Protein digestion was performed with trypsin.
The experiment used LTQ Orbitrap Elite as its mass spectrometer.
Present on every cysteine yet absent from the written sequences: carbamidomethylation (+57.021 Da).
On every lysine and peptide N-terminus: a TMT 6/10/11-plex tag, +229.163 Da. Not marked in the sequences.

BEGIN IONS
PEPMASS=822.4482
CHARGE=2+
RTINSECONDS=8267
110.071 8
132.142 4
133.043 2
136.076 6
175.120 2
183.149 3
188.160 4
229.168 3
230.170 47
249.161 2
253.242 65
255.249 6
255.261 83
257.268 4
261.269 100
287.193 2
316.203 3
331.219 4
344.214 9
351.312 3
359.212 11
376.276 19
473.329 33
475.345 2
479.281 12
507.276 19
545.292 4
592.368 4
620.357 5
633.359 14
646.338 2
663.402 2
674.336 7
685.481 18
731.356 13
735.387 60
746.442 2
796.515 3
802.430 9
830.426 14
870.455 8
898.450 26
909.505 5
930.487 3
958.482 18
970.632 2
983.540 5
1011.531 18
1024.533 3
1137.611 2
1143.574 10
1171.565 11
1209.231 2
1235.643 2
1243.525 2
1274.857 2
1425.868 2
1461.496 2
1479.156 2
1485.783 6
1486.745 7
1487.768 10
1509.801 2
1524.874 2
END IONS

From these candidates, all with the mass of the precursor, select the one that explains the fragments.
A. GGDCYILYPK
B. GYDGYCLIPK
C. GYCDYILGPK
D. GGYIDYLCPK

D; GGYIDYLCPK.

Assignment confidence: 99%
Peak annotations: imm C(cam) (133.043), imm Y (136.076), cleaved tag (230.170), b1 (287.193), b2 (344.214), y1 (376.276), y2 (473.329), a3 (479.281), b3 (507.276), a4 (592.368), b4 (620.357), y3 (633.359), b5 (735.387), y4 (746.442), a6 (870.455), b6 (898.450), y5 (909.505), a7 (983.540), b7 (1011.531), y6 (1024.533), y7 (1137.611), a8 (1143.574), b8 (1171.565)